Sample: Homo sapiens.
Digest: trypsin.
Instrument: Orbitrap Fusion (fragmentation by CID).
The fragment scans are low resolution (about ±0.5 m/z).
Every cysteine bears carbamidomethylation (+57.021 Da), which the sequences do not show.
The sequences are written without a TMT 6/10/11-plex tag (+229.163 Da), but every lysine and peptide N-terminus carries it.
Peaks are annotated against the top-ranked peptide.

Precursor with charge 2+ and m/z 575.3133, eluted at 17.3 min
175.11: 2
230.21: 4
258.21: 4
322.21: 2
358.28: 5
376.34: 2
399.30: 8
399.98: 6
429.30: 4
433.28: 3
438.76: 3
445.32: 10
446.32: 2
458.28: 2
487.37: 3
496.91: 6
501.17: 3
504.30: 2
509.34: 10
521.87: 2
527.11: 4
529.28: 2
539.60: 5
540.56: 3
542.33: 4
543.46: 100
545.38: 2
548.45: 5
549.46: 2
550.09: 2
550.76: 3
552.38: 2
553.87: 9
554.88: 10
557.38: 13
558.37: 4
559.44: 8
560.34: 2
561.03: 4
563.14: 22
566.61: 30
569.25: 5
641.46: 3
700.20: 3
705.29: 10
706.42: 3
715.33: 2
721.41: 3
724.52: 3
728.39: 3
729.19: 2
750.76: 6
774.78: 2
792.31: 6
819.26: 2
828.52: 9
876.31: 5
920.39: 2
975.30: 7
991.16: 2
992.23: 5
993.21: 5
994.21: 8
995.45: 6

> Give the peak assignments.
175.11 y1 +R, 445.32 y4 +NGV, 721.41 y6 +FE, 792.31 y7 +A, 358.28 b1 +Q, 429.30 b2 +A, 705.29 b4 +FE, 819.26 b5 +N, 876.31 b6 +G, 975.30 b7 +V, 446.32 y4+i, 706.42 b4+i

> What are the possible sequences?
QAFENGVR (secure)